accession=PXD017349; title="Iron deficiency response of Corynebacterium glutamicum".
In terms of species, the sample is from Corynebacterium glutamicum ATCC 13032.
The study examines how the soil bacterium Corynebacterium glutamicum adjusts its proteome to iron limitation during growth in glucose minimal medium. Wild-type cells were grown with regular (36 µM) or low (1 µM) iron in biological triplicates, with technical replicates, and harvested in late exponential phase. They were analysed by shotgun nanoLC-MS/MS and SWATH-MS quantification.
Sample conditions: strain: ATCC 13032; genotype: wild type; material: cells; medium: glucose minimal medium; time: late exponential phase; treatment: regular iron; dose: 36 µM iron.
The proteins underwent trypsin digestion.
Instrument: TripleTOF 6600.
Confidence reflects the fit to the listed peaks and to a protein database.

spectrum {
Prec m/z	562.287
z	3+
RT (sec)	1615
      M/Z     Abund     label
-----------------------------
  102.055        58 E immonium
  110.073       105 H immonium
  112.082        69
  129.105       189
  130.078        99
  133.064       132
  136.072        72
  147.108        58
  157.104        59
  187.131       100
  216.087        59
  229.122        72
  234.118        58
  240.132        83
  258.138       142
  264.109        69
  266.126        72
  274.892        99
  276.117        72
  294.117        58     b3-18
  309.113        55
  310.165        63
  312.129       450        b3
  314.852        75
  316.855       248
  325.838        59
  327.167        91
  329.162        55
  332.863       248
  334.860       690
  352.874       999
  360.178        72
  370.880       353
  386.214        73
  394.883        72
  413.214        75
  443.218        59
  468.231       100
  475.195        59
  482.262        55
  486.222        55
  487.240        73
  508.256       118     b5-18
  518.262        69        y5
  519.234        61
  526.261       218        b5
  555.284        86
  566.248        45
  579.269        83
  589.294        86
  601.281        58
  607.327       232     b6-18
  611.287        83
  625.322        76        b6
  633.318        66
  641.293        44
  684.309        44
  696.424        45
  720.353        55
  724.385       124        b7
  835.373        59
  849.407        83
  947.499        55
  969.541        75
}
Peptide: SSHITVVVESQKEGAN (90%)
PTMs: none; Calculated monoisotopic mass: 1683.8428 Da; Share of listed intensity explained: 20%; Bonds covered: 5 of 15; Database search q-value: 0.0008; Order not fixed by the main ion series: S1-H3, I4-T5, V8-Q11, K12-N16